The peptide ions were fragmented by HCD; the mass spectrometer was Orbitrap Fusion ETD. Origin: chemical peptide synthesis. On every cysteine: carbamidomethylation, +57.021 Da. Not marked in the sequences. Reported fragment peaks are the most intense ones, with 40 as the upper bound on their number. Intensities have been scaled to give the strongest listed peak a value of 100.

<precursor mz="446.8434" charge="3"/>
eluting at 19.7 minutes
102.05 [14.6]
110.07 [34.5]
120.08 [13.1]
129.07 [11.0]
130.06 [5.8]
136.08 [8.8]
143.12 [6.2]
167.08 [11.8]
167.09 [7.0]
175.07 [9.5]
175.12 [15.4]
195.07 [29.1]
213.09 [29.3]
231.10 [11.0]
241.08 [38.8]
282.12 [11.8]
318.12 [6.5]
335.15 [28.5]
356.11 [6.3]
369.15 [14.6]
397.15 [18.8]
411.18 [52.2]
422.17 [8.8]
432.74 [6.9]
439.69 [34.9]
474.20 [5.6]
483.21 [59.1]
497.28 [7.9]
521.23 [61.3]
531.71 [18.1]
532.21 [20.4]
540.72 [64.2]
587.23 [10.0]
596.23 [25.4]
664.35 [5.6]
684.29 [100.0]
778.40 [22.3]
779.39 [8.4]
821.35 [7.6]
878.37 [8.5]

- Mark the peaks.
  a1 102.05 | H immonium 110.07 | Y immonium 136.08 | y1 175.12 | a2 231.10 | b2-H2O 241.08 | int SGH 282.12 | y2-NH3 318.12 | y2 335.15 | b3-H2O 356.11 | int DSGH 397.15 | y5(2+) 411.18 | y6(2+) 439.69 | y7-H2O(2+) 474.20 | y7(2+) 483.21 | y3 521.23 | y8-H2O(2+) 531.71 | y8-H2O(2+) M+1 532.21 | y8(2+) 540.72 | y9-H2O(2+) 596.23 | y4 684.29 | y5 821.35 | y6 878.37

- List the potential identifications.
  EEDSGHYWCR
Chance of being right: 99%

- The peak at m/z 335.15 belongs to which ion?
  For m/z 335.15, the assignment is y2: the last 2 residues (CR), charge 1+.